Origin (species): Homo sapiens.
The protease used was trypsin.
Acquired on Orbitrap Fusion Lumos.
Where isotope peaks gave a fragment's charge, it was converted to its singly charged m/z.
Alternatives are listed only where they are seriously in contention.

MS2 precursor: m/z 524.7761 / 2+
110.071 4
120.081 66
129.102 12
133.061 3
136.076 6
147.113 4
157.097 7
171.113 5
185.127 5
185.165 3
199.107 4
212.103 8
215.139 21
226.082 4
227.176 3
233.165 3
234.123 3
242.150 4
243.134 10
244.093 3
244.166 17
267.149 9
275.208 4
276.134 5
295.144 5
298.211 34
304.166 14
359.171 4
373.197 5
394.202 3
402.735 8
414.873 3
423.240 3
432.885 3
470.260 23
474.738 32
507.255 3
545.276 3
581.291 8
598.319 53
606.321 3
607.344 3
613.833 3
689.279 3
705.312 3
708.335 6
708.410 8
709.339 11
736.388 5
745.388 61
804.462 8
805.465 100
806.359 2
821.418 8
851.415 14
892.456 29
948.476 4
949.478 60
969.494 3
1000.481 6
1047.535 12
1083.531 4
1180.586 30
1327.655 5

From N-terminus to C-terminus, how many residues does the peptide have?
The peptide has 9 residues.

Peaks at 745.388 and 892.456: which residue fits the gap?
A difference of 147.068 is observed; it matches phenylalanine (F), residue mass 147.068.

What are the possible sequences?
VGFFQGDIR(+10) (prob. 99%)

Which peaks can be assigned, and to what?
185.13 y1, 298.21 y2, 470.26 y4, 598.32 y5, 745.39 y6, 373.20 y6²⁺, 892.46 y7, 949.48 y8, 157.10 b2, 304.17 b3, 581.29 y5-NH3, 129.10 a2, 267.15 internal-FF-CO, 276.13 internal-FQ, 295.14 internal-FF, 120.08 immonium F

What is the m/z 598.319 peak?
Peak m/z 598.319 -> y5: the last 5 residues (QGDIR), charge 1+.